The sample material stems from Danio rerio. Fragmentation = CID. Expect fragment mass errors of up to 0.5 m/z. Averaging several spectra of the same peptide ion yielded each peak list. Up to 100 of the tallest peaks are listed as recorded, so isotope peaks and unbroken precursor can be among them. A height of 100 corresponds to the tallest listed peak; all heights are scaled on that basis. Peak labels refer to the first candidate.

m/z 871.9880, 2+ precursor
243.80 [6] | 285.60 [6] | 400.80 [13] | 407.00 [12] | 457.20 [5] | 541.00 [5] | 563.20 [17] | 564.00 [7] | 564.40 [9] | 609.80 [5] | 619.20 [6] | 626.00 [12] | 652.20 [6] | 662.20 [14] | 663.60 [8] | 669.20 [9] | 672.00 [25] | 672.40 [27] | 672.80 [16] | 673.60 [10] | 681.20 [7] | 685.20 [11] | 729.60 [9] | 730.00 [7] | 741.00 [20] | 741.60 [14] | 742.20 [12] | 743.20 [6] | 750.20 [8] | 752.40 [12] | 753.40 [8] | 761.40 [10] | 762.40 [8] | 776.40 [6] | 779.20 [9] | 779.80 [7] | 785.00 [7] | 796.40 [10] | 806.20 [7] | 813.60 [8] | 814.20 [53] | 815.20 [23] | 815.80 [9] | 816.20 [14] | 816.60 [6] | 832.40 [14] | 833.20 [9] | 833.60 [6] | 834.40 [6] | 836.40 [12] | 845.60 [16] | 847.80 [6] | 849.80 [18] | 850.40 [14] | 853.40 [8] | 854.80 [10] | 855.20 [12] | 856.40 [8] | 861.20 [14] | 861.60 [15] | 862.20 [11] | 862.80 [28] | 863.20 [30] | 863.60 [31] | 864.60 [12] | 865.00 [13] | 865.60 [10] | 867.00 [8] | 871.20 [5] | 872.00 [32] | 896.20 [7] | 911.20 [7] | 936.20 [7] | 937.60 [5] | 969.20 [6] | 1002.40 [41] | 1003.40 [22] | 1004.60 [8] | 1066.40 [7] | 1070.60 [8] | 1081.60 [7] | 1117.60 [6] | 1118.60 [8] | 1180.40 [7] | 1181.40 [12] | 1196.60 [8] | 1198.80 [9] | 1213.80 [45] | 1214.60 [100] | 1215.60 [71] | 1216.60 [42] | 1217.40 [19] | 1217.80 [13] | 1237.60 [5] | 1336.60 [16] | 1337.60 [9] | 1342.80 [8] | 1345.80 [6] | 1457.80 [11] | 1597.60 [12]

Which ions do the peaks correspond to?
563.20 y5, 619.20 b13++, 662.20 y6, 672.00 y13++, 729.60 y14++, 761.40 y7, 814.20 y16++, 832.40 y8, 863.20 prec-H2O++, 911.20 b9, 1002.40 y10, 1003.40 y10 13C, 1117.60 y11, 1180.40 b12, 1196.60 y12-H2O, 1214.60 y12, 1215.60 y12 13C, 1237.60 b13, 1336.60 b14, 1337.60 b14 13C, 1342.80 y13, 1457.80 y14

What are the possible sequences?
{"DAVDKPDGLAVVGVFLK": 0.99}

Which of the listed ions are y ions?
y5, y6, y7, y8, y10, y11, y12, y13, y14 and y16.

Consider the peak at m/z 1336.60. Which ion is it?
m/z 1336.60, ion b14, the first 14 residues (DAVDKPDGLAVVGV), charge 1+.

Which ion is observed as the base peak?
The signal at m/z 1214.60 corresponds to y12, namely the last 12 residues (PDGLAVVGVFLK), charge 1+.